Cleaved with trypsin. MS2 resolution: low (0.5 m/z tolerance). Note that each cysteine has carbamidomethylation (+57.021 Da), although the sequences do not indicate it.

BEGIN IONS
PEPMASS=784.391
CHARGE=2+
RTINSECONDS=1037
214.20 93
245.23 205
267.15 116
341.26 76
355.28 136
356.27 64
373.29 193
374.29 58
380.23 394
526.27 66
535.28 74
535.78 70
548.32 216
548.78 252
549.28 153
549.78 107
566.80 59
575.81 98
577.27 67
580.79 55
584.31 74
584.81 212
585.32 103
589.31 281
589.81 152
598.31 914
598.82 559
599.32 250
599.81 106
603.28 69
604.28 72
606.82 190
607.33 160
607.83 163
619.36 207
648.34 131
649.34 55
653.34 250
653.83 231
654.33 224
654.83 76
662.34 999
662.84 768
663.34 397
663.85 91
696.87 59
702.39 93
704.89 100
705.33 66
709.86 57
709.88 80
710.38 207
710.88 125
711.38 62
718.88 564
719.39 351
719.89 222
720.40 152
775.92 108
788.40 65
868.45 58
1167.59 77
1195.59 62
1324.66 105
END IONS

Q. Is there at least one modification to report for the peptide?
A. Yes. Modification list: oxidation on M8.

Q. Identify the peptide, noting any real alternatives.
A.
1) EHLPAATM[Oxidation]DNVQIL - very strong, 99%

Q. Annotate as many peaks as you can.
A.
245.23 → y(2)
373.29 → y(3)
267.15 → b(2)
380.23 → b(3)
548.32 → b(5)
619.36 → b(6)
548.78 → b(10)(2+)
1195.59 → b(11)
598.31 → b(11)(2+)
662.34 → b(12)(2+)
718.88 → b(13)(2+)
355.28 → y(3)-18
702.39 → b(7)-18
1167.59 → a(11)
374.29 → y(3) 13C